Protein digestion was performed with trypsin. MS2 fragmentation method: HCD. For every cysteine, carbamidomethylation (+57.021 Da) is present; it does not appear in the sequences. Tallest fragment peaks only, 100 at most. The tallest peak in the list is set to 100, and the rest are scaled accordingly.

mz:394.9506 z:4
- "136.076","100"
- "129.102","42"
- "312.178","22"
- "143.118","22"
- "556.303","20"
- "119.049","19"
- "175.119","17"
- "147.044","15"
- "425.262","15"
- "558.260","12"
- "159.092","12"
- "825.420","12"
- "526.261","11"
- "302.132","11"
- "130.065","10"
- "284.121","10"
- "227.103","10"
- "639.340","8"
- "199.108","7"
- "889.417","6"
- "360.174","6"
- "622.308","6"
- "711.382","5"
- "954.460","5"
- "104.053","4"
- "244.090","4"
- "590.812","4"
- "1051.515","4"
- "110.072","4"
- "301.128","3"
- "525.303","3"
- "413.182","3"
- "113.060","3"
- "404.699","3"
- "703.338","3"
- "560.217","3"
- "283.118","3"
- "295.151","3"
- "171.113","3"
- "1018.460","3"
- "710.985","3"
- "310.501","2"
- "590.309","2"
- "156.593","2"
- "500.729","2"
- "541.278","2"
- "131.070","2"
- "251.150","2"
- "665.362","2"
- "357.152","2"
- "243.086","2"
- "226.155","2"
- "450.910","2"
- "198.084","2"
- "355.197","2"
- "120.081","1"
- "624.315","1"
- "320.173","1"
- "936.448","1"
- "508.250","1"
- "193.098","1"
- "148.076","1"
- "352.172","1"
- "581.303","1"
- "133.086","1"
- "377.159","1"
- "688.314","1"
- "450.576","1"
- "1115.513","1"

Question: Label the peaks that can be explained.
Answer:
* 136.076 = immonium Y
* 312.178 = y2
* 143.118 = int. GI-CO
* 556.303 = y4
* 175.119 = y1
* 425.262 = y3
* 558.260 = y8++
* 159.092 = immonium W
* 825.420 = y6-CH4SO
* 526.261 = p+++
* 227.103 = int. PE
* 639.340 = y5-CH4SO
* 199.108 = int. PE-CO
* 889.417 = y6
* 622.308 = y9++
* 954.460 = y7-CH4SO
* 104.053 = immonium M
* 1051.515 = y8-CH4SO
* 110.072 = immonium H
* 413.182 = int. PEW
* 703.338 = y5
* 560.217 = int. PEWM(ox)
* 295.151 = y2-NH3
* 171.113 = int. GI
* 1018.460 = y7
* 590.309 = y9-CH4SO++
* 156.593 = y2++
* 500.729 = y7-H2O++
* 541.278 = int. KPEW
* 251.150 = int. IH
* 226.155 = int. KP
* 355.197 = int. KPE
* 320.173 = y5-CH4SO++
* 193.098 = a2
* 352.172 = y5++
* 1115.513 = y8

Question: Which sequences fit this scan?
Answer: YGIKPEWM(ox)MIHR (confidence 0.98)

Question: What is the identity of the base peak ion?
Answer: The annotation at m/z 136.076 is immonium Y, which stands for the immonium ion of tyrosine.

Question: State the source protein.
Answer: Chromodomain-helicase-DNA-binding protein 5 (CHD5, Q8TDI0), residues 585 to 596 (other genes whose proteins hold it: 1).

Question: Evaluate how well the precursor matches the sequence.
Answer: Calculation gives m/z 394.9495, hence an error of +2.7 ppm.

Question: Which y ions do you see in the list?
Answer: y1, y2, y3, y4, y5, y6, y7, y8 and y9.